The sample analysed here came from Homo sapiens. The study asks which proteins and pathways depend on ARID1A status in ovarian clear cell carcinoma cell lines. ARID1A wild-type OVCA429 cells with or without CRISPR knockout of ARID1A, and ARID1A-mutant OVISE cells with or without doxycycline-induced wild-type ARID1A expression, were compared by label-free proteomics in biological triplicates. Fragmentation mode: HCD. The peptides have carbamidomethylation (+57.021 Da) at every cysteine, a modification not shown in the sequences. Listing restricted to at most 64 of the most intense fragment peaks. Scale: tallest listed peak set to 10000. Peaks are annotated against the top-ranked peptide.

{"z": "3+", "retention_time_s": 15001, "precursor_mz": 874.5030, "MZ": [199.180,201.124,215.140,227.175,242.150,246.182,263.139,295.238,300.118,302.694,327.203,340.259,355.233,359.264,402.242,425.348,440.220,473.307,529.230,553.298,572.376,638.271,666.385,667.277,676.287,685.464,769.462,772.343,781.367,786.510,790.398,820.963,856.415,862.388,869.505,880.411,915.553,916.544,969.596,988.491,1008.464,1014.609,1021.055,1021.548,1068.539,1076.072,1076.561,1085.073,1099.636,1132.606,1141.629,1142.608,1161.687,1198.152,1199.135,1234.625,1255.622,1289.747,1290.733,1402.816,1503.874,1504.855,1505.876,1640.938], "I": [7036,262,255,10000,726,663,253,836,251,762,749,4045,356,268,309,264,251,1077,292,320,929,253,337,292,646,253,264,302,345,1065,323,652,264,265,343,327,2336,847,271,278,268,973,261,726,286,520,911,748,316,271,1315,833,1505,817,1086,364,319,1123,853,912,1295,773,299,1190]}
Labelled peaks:
ion	m/z
y2 +VK	246.18
y3 +L	359.26
y4 +N	473.31
y5 +V	572.38
y6 +L	685.46
y7 +T	786.51
y8 +E	915.55
y9 +V	1014.61
y10 +F	1161.69
y11 +Q	1289.75
y12 +L	1402.82
y13 +T	1503.87
y14 +H	1640.94
y14(2+)	820.96
y18(2+)	1021.06
y19(2+) +Q	1085.07
y20(2+) +I	1141.63
y21(2+) +L	1198.15
b2 +IL	227.18
b3 +L	340.26
y19-H2O(2+)	1076.07
y19-NH3(2+)	1076.56
y20-H2O(2+)	1132.61
a2	199.18
internal-TL	215.14
internal-IQ	242.15
internal-LVN	327.20
internal-LIQ	355.23
Proposed peptides:
1. ILLIQDDAVHTLQFVETLVNLVK | firm, 99%
Mods: none
Formula: C121H201N29O35
Precursor error: +1.2 ppm
Matched intensity: 73%
Protein match: CCAAT/enhancer-binding protein zeta (CEBPZ, Q03701)
Residues: 252-274
Measured neutral mass: 2620.487 Da